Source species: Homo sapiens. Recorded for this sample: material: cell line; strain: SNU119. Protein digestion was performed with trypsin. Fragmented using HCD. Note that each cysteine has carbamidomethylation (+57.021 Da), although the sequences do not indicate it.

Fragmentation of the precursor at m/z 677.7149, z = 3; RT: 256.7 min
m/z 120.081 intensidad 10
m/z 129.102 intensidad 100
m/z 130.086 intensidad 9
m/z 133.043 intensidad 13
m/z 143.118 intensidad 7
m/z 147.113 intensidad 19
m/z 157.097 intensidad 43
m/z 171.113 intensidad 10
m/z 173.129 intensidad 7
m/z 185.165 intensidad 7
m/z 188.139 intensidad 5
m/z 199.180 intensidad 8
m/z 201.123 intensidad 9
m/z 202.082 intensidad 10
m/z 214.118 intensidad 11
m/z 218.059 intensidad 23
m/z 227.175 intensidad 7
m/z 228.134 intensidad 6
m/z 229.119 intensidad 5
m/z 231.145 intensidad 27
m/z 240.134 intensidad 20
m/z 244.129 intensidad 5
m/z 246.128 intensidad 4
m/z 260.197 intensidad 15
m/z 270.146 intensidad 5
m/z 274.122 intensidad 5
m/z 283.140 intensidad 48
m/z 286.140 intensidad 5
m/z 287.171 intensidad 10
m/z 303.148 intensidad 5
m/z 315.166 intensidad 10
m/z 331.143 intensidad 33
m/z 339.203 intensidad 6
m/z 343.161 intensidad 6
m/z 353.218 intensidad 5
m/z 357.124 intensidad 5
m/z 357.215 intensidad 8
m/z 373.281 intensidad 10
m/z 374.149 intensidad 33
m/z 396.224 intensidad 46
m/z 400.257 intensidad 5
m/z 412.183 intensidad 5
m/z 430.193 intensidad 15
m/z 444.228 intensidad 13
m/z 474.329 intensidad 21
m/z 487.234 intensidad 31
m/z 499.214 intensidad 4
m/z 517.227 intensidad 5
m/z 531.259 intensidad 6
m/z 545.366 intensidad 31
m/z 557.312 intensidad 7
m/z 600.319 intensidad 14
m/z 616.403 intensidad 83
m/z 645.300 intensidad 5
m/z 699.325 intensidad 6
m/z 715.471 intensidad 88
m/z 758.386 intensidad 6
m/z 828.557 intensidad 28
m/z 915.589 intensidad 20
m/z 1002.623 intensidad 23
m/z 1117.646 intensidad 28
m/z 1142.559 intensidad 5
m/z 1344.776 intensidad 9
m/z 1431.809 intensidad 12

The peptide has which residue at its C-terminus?
That is lysine (K).

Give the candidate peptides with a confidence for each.
[+43.0058]-IGCLLSGGLDSSLVAATLLK, 0.99

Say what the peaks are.
129.102 → a1
130.086 → y1-NH3
133.043 → immonium C(cam)
143.118 → int(GL-CO)
147.113 → y1
157.097 → b1
171.113 → int(GL)
173.129 → int(LS-CO)
199.180 → int(LL-CO)
201.123 → int(LS)
202.082 → int(SGG)
214.118 → b2
218.059 → int(GC)
227.175 → int(LL)
228.134 → int(GGL)
229.119 → int(LD)
244.129 → int(AAT)
246.128 → int(CL-CO)
260.197 → y2
274.122 → int(CL)
286.140 → int(GLD)
315.166 → int(LSGG)
331.143 → int(GCL)
343.161 → int(GGLD)
357.215 → int(AATL)
373.281 → y3
374.149 → b3
444.228 → int(GCLL)
474.329 → y4
487.234 → b4
545.366 → y5
600.319 → b5
616.403 → y6
715.471 → y7
828.557 → y8
915.589 → y9
1002.623 → y10
1117.646 → y11
1344.776 → y14
1431.809 → y15